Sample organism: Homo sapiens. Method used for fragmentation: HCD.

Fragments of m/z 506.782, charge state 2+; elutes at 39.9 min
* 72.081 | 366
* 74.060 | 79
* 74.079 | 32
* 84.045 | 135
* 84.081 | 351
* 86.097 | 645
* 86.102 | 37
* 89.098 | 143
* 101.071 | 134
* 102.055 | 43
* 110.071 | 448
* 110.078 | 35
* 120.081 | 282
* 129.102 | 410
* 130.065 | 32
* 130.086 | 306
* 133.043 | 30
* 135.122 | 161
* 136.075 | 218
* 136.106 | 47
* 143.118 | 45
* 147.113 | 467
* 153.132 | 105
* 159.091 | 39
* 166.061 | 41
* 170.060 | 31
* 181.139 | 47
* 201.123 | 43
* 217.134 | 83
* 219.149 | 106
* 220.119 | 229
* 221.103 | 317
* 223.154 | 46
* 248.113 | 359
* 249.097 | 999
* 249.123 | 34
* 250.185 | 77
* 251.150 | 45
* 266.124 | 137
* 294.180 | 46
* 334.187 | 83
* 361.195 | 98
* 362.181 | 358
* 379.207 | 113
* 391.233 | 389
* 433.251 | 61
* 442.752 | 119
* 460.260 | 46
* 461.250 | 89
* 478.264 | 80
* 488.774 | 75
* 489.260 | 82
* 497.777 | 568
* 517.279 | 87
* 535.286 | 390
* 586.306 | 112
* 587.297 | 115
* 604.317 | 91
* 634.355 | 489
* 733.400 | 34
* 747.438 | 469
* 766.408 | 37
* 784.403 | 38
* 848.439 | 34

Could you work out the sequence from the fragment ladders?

Precursor at m/z 506.782 and 2+, hence neutral mass 1011.549 Da.

Reading the y ions from the C-terminus, with water plus a proton (19.018) as the start:
y1 147.113: +128.095 = K
y2 294.180: +147.067 = F
y3 391.233: +97.053 = P
y4 478.264: +87.031 = S
y5 535.286: +57.022 = G
y6 634.355: +99.069 = V
y7 747.438: +113.083 = L/I
From the end of the y ladder to the whole peptide (MH+): 265.12 = a mass that would fit H + Q

b ladder from the N-terminus, baseline proton = 1.007:
b2 266.124: +265.117 = a mass that would fit H + Q
b3 379.207: +113.083 = L/I

From these steps alone: [265.117]LVGSPFK. L stands for leucine or isoleucine, which have the same mass.

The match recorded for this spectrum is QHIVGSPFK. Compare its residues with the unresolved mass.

Gap 265.117 -> QH (265.117)
The peptide's calculated mass is 1011.550 Da.

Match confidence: 99%
Fragment annotation:
Imm-V: 72.08
Imm-Q-NH3: 84.05
Imm-K-NH3: 84.08
Imm-L/I: 86.10
a1: 101.07
Imm-H: 110.07
Imm-F: 120.08
y1-H2O: 129.10
y1-NH3: 130.09
y1: 147.11
internal-HI-CO: 223.15
b2-H2O: 248.11
b2-NH3: 249.10
internal-HI: 251.15
b2: 266.12
y2: 294.18
b3-H2O: 361.20
b3-NH3: 362.18
b3: 379.21
y3: 391.23
y8 2+: 442.75
b4-NH3: 461.25
y4: 478.26
precursor-H2O 2+: 497.78
y5: 535.29
b6-H2O: 604.32
y6: 634.36
y7: 747.44
b8-H2O: 848.44